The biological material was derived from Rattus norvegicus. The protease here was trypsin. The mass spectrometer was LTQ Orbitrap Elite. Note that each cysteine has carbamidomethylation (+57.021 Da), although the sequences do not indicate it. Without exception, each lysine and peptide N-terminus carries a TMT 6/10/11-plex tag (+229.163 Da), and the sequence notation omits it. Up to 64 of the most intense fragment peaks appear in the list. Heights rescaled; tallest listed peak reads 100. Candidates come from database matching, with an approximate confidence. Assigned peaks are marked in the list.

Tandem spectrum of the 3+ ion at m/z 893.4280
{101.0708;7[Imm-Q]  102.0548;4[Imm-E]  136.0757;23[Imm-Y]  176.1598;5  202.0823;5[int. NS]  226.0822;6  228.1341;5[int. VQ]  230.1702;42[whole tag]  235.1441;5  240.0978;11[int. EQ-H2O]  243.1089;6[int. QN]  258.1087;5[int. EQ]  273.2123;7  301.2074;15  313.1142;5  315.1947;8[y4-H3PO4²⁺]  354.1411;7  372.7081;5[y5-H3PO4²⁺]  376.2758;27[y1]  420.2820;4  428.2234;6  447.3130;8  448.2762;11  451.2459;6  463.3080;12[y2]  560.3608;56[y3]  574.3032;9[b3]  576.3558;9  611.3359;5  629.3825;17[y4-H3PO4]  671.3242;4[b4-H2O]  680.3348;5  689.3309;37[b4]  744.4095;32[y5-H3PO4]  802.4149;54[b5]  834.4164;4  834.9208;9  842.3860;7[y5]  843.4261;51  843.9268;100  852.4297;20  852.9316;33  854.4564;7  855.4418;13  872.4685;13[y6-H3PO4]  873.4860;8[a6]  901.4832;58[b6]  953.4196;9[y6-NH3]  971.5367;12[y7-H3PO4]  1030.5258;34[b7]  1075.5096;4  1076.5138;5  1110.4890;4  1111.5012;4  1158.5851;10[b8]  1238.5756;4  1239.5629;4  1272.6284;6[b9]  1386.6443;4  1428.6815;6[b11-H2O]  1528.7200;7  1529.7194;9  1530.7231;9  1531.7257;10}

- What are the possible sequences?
  1. TQDDLVEQNSSYVQDS[+79.9663]PSK [0.99]

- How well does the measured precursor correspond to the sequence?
  Expected m/z 893.4248; deviation +3.6 ppm.

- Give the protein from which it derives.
  mRNA cap guanine-N(7) methyltransferase (Rnmt, Q5U2U7), residues 43 to 61.

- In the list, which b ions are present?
  b3, b4, b5, b6, b7, b8 and b9.

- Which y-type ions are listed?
  y1, y2, y3 and y5.